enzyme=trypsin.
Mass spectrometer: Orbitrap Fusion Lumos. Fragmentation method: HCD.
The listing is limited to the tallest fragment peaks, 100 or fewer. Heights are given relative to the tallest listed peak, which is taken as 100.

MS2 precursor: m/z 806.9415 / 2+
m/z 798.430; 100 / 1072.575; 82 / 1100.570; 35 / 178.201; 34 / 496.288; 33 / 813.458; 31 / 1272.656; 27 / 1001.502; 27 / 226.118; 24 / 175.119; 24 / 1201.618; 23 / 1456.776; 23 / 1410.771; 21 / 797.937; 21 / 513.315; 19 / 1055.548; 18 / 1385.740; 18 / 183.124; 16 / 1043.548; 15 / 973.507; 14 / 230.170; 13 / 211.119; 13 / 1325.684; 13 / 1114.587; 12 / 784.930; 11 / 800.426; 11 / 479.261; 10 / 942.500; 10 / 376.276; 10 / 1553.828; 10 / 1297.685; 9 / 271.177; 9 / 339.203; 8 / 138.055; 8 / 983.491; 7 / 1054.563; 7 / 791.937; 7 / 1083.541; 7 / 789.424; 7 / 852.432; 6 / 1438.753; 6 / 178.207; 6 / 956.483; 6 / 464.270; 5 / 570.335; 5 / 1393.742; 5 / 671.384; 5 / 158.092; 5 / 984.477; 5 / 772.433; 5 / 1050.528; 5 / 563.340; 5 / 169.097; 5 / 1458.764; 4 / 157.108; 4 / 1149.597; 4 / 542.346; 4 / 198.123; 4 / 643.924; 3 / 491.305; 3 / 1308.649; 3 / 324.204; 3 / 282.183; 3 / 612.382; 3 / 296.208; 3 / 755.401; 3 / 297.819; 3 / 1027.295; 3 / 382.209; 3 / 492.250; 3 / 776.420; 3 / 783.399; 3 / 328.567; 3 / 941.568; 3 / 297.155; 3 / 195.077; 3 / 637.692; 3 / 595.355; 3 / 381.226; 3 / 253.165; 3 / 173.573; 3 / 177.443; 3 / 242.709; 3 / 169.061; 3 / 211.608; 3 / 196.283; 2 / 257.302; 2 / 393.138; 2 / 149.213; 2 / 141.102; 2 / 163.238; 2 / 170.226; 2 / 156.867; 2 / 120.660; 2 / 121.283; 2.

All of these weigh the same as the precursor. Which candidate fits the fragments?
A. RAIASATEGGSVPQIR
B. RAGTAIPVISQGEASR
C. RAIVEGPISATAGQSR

Best fit: A
Matching the b and y ions to the spectrum gives 17 for A, 6 for B and 5 for C.

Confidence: very high
Fragment annotation: p-NH3++ = 798.430, a12 = 1072.575, b12 = 1100.570, y4-NH3 = 496.288, y8 = 813.458, y13 = 1272.656, b11 = 1001.502, int. PQ = 226.118, y1 = 175.119, y12 = 1201.618, y15 = 1456.776, p-H2O++ = 797.937, y4 = 513.315, y14 = 1385.740, y10 = 1043.548, a11 = 973.507, b2-NH3 = 211.119, b14 = 1325.684, y11 = 1114.587, b8 = 800.426, y9 = 942.500, a14 = 1297.685, y2-NH3 = 271.177, int. PQI = 339.203, b11-H2O = 983.491, b12-NH3 = 1083.541, b6 = 570.335, b7 = 671.384, y1-NH3 = 158.092, b11-NH3 = 984.477, a8 = 772.433, y1-H2O = 157.108, int. PQ-CO = 198.123, b14-NH3 = 1308.649, b3-NH3 = 324.204, y5 = 612.382, b11-H2O++ = 492.250, b8-NH3 = 783.399, y5-NH3 = 595.355